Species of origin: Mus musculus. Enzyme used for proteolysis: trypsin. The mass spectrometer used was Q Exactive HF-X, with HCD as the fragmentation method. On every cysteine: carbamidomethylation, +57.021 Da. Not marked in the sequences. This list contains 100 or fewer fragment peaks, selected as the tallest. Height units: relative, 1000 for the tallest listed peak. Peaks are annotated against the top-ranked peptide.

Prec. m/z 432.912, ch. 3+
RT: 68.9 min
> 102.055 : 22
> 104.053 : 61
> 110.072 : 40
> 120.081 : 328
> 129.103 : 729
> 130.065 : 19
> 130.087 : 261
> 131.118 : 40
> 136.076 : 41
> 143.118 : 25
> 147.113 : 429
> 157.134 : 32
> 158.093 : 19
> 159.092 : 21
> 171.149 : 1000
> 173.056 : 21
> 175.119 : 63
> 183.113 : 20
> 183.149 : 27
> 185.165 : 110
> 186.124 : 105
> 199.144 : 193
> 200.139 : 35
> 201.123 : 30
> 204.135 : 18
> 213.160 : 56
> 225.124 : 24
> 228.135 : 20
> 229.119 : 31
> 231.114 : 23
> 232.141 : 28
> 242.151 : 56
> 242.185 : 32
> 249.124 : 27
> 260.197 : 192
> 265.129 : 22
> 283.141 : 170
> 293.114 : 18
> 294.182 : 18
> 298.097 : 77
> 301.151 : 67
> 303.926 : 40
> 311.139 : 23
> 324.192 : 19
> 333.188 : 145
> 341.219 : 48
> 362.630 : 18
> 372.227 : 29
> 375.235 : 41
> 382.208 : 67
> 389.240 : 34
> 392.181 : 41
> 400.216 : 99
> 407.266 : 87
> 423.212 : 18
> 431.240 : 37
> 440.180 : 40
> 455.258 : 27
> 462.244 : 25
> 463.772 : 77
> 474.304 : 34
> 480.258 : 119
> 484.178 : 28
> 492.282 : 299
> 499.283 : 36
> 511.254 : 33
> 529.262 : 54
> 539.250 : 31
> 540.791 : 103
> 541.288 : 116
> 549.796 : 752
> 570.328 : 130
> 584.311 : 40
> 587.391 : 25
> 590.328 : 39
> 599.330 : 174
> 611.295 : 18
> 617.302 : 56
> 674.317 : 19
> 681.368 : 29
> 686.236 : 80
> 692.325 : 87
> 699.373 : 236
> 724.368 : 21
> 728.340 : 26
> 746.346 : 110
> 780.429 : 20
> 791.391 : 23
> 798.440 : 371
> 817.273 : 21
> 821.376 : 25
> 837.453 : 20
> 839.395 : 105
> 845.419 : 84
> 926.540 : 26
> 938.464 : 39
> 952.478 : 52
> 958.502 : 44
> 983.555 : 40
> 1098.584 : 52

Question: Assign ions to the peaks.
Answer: 171.149 -> a2; 549.796 -> y9(2+); 129.103 -> y1-H2O; 147.113 -> y1; 798.440 -> y6; 120.081 -> immonium F; 492.282 -> y8(2+); 130.087 -> y1-NH3; 699.373 -> y5; 199.144 -> b2; 260.197 -> y2; 599.330 -> y10(2+); 570.328 -> y4; 541.288 -> y9-NH3(2+); 186.124 -> internal-GK; 540.791 -> y9-H2O(2+); 400.216 -> internal-VN(deam)GK; 407.266 -> y3; 463.772 -> y7(2+); 301.151 -> internal-N(deam)GK; 1098.584 -> y9; 392.181 -> internal-VEY; 136.076 -> immonium Y; 983.555 -> y8; 440.180 -> internal-EYF; 590.328 -> y10-H2O(2+); 499.283 -> b5; 242.185 -> y2-H2O; 229.119 -> internal-VE; 539.250 -> internal-VEYF; 201.123 -> internal-VE-CO; 681.368 -> y5-H2O; 455.258 -> y7-NH3(2+); 926.540 -> y7; 311.139 -> internal-YF; 102.055 -> immonium E; 173.056 -> internal-N(deam)G; 780.429 -> y6-H2O; 293.114 -> internal-EY; 204.135 -> y3(2+)

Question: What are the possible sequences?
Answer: VVN(deam)GKVEYFLK
ID confidence: 0.99

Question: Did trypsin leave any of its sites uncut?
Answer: 1 missed, following K5.

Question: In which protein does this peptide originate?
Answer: Chromobox protein homolog 3 (Cbx3, P23198), residues 40 to 50.

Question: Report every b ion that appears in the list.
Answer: b2 and b5.